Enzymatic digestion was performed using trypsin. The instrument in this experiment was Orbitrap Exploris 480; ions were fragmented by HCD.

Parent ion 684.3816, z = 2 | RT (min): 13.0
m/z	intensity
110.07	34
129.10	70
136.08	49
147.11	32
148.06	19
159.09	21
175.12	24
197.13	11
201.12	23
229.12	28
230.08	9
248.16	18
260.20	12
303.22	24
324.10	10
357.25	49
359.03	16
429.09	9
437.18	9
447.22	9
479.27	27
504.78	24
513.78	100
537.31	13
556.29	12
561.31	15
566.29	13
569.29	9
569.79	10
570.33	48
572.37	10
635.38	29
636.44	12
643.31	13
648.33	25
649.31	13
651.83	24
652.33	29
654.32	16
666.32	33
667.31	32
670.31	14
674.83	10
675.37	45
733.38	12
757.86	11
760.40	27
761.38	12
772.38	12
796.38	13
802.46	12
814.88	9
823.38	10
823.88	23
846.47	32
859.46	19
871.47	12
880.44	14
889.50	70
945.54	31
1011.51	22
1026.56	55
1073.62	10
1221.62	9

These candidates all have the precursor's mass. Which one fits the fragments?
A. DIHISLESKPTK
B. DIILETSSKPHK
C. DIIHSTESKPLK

It is C, DIIHSTESKPLK. b and y ions that find a matching peak: 8 for A, 5 for B and 14 for C.

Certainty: 0.99
Peak identities: 110.07: immonium H, 129.10: y1-H2O, 147.11: y1, 201.12: a2, 229.12: b2, 260.20: y2, 357.25: y3, 479.27: b4, 504.78: y9-H2O^2, 513.78: y9^2, 561.31: y10-H2O^2, 566.29: b5, 570.33: y10^2, 572.37: y5, 675.37: parent-H2O^2, 796.38: b7, 802.46: y7, 889.50: y8, 1011.51: b9, 1026.56: y9